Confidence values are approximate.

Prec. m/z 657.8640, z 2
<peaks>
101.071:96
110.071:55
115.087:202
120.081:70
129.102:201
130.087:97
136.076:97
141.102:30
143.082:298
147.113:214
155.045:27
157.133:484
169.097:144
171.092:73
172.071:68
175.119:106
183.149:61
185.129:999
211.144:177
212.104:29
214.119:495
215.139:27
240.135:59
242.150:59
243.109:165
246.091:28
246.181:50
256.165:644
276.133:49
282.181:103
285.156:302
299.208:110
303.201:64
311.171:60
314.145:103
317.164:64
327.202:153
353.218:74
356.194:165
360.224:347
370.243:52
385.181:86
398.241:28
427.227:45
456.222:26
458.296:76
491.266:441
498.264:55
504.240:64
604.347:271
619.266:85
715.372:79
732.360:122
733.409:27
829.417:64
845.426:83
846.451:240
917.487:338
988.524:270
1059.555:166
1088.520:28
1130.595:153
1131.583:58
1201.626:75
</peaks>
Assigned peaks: 147.11 y1, 246.18 y2, 303.20 y3, 360.22 y4, 491.27 y5, 604.35 y6, 846.45 y8, 917.49 y9, 988.52 y10, 1059.56 y11, 1130.60 y12, 1201.63 y13, 185.13 b2, 256.17 b3, 327.20 b4, 398.24 b5, 129.10 y1-H2O, 130.09 y1-NH3, 715.37 y7-NH3, 829.42 y8-NH3, 157.13 a2, 299.21 a4, 370.24 a5, 115.09 internal AA-CO, 143.08 internal AA, 214.12 internal AAA, 242.15 internal QI, 243.11 internal NQ, 246.09 internal MGG, 285.16 internal AAAA, 314.15 internal ANQ, 356.19 internal NQI, 385.18 internal AANQ, 427.23 internal ANQI, 101.07 Imm-Q
Rank 1: IAAAAANQIMGGVK (prob. 0.99)
Mods: none | Monoisotopic mass: 1313.7126 Da | Mass error: +0.7 ppm | Matched intensity: 79% | Bonds covered: 12 of 13 | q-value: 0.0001 | From protein: NIMA-interacting protein TinC (NCU03125, Q7SFX0) | Taxon: Neurospora crassa | Precursor neutral mass: 1313.713 Da

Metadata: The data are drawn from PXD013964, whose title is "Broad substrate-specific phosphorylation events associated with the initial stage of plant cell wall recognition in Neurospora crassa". Source organism: Neurospora crassa. Sample conditions: strain: FGSC 2489; genotype: wild type; medium: Vogel's salts, pre-grown on 2% sucrose; treatment: glucomannodextrins; dose: 2 mM; time: 2 minute. Proteolysis was carried out with trypsin. Source instrument: Q Exactive.